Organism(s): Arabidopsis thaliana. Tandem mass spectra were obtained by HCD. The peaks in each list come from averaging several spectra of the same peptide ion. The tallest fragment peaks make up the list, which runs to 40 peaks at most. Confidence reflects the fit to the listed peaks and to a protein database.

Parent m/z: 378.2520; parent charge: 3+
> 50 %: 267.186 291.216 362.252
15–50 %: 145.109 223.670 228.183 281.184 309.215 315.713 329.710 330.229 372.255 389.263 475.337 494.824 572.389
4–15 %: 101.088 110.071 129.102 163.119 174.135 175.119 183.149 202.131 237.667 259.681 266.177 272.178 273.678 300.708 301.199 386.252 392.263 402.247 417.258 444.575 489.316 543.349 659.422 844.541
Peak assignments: whole tag = 145.109, a1+ = 174.135, b1+ = 202.131, b2++ = 237.667, b3-H2O++ = 272.178, b3++ = 281.184, y1+ = 291.216, b4++ = 329.710, y2+ = 362.252, b5++ = 386.252, y3+ = 475.337, b3-H2O+ = 543.349, y4+ = 572.389, y5+ = 659.422
First choice: [iTRAQ4plex]-GK[iTRAQ4plex]SPIAK[iTRAQ4plex], probability 0.99
Intensity explained: 47%
Bonds covered: 6 of 6
Species: Arabidopsis thaliana
Residues whose order the peaks leave open: none